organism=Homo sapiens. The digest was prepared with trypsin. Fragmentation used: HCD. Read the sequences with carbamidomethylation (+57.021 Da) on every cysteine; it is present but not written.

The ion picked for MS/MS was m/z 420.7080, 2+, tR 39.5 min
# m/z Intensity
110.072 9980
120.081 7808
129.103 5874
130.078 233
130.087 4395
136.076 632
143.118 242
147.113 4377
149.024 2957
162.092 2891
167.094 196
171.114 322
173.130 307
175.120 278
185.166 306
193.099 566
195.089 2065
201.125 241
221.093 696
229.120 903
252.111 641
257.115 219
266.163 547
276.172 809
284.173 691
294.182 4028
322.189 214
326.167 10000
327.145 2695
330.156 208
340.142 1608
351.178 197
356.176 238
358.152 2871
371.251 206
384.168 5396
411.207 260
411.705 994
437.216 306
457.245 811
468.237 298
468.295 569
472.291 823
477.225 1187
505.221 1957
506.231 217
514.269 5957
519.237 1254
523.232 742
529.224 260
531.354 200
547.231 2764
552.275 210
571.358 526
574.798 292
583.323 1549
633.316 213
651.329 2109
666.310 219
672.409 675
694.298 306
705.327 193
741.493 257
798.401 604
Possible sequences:
1. (+42.01)-FHGYFK - 99%
Theoretical neutral mass: 839.3966 Da
Mass error: +5.7 ppm
Matched intensity: 81%
Protein: Oxidized purine nucleoside triphosphate hydrolase (NUDT1, P36639)
Precursor neutral mass: 839.401 Da
Order taken from the database: none
Annotated peaks:
- 110.072: Imm-H
- 120.081: Imm-F
- 129.103: y1-H2O
- 130.087: y1-NH3
- 136.076: Imm-Y
- 147.113: y1
- 162.092: a1
- 167.094: internal HG-CO
- 193.099: internal GY-CO
- 195.089: internal HG
- 221.093: internal GY
- 276.172: y2-H2O
- 294.182: y2
- 326.167: y5 2+
- 327.145: b2
- 356.176: a3
- 358.152: internal HGY
- 384.168: b3
- 411.705: p-H2O 2+
- 457.245: y3
- 505.221: internal HGYF
- 514.269: y4
- 519.237: a4
- 529.224: b4-H2O
- 547.231: b4
- 651.329: y5
- 666.310: a5
- 694.298: b5